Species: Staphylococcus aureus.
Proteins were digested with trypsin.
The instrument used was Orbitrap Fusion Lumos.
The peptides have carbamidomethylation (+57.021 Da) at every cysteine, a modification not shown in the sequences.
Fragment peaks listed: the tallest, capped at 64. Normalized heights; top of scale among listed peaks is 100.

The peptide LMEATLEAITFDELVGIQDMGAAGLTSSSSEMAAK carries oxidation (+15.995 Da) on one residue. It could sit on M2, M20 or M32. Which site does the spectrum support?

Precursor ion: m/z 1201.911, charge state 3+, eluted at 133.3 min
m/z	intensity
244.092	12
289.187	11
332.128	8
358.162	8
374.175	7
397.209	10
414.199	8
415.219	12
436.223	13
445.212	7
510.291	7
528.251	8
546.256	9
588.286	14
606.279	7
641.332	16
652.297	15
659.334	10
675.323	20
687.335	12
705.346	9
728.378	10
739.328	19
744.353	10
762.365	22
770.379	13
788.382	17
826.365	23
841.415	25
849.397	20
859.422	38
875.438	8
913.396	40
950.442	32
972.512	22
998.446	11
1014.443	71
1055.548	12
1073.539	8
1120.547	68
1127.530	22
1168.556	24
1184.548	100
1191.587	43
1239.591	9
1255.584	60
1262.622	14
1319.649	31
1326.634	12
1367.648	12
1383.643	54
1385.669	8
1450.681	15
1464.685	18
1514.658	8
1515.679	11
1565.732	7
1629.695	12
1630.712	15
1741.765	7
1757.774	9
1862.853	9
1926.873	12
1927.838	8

Modified at M32: LMEATLEAITFDELVGIQDMGAAGLTSSSSEM(+15.99)AAK. The evidence from y10 at 1014.443, y12 at 1184.548 and y13 at 1255.584 fits M32 and not M20. y10 at 1014.443, y13 at 1255.584 and y15 at 1383.643 can be matched with the modification on M32, but not with it on M2.

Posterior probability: 99%
Peaks accounted for: y3 289.19, y4 436.22, y6 652.30, y7 739.33, y8 826.37, y9 913.40, y10 1014.44, y11 1127.53, y12 1184.55, y13 1255.58, y14 1326.63, y15 1383.64, y16 1514.66, y17 1629.70, y18 1757.77, b3 374.18, b4 445.21, b5 546.26, b6 659.33, b7 788.38, b8 859.42, b9 972.51, b10 1073.54, b13 1464.69, y8-CH4SO 762.37, y9-CH4SO 849.40, y10-CH4SO 950.44, y12-CH4SO 1120.55, y13-CH4SO 1191.59, y14-CH4SO 1262.62, y15-CH4SO 1319.65, y16-CH4SO 1450.68, b5-H2O 528.25, b6-H2O 641.33, b7-H2O 770.38, b8-H2O 841.42, b10-H2O 1055.55, QD internal 244.09, MEA internal 332.13, DEL internal 358.16, GIQD internal 414.20, EATL internal 415.22